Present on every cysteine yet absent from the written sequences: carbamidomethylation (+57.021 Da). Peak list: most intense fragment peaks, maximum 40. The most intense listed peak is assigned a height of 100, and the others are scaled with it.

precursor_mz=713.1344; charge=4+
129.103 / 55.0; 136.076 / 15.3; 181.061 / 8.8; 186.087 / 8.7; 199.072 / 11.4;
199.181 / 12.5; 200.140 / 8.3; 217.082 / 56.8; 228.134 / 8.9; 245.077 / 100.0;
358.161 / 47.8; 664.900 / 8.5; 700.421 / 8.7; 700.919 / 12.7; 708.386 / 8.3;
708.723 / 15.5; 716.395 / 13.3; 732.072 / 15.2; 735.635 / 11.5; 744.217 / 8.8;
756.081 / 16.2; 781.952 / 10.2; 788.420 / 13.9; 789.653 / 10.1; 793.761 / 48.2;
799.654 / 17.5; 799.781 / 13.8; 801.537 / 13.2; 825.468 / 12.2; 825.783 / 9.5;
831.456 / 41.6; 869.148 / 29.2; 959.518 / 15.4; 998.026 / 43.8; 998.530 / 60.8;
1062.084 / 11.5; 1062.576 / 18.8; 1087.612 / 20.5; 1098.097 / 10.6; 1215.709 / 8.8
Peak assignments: y6 = 716.395 | y8 = 959.518 | y9 = 1087.612 | y10 = 1215.709 | y11^2+ = 664.900 | y12^2+ = 700.421 | y13^2+ = 781.952 | y14^2+ = 825.468 | y18^2+ = 998.026 | y19^2+ = 1062.084 | y19^3+ = 708.386 | y20^3+ = 732.072 | y22^3+ = 793.761 | y23^3+ = 831.456 | y24^3+ = 869.148 | b2 = 245.077 | b3 = 358.161 | a2 = 217.082 | internal NA = 186.087 | internal AK = 200.140 | internal IN = 228.134 | immonium Y = 136.076 | y12^2+ iso1 = 700.919 | y19^3+ iso1 = 708.723 | y18^2+ iso1 = 998.530 | y19^2+ iso1 = 1062.576
Putative peptide: DELINAAKGSSNSYAIKKKDELERVA, 99%
Formula: C122H205N35O43 | Explained intensity: 75% | Backbone bonds with an ion: 14 of 25 | Peptide ends: one end was not made by the enzyme | Residues the ladder does not order: D1-E2, N5-A6, G9-N12, K19-D20, E21-A26

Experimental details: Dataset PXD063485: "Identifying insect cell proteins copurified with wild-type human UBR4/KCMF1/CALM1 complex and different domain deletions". organism=Trichoplusia ni. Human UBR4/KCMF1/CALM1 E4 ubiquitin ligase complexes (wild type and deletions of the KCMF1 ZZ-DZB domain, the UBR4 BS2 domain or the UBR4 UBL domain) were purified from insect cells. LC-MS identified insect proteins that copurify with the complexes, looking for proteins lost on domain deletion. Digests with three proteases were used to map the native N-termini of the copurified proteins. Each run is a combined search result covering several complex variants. Sample details: strain: High Five cells; material: purified recombinant human UBR4/KCMF1/CALM1 complex with copurified insect proteins; extract: HisTrap affinity and size-exclusion purification. Digestion of the proteins employed Asp-N. Note that the data were acquired on Orbitrap Exploris 480 with HCD fragmentation.